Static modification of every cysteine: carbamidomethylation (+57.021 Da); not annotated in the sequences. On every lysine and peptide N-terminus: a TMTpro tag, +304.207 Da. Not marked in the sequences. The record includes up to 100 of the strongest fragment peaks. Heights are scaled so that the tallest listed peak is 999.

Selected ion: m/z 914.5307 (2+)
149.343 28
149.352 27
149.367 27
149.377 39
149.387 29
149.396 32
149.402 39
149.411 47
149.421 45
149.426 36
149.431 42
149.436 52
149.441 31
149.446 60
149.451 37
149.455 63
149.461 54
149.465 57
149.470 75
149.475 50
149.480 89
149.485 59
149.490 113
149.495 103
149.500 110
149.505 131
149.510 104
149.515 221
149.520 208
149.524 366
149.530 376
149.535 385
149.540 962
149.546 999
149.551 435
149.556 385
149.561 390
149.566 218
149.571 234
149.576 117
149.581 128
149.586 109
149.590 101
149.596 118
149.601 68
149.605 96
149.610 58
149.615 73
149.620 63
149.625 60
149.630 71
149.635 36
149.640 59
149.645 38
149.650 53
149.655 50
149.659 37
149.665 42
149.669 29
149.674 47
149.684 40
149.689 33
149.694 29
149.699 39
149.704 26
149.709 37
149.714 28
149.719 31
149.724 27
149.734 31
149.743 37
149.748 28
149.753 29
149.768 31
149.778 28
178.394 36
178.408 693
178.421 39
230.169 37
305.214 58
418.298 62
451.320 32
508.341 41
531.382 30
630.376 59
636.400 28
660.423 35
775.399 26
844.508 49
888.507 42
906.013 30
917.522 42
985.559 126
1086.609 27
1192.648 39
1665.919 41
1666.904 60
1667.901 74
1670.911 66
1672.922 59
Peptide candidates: unknown
Neutral mass: 1827.047 Da

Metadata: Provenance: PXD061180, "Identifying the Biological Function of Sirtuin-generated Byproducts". Sampled organism(s): Homo sapiens. Recorded for this sample: strain: HCT116; material: cell lysate; extract: soluble fraction after 48-58 °C heat gradient; multiplexed treatments: water control, O-acetyl-ADP-ribose, ADP-ribose, nicotinamide, NAD, AMP (1 mM each). Protease used: trypsin. Instrument and fragmentation method: Orbitrap Fusion Lumos, HCD.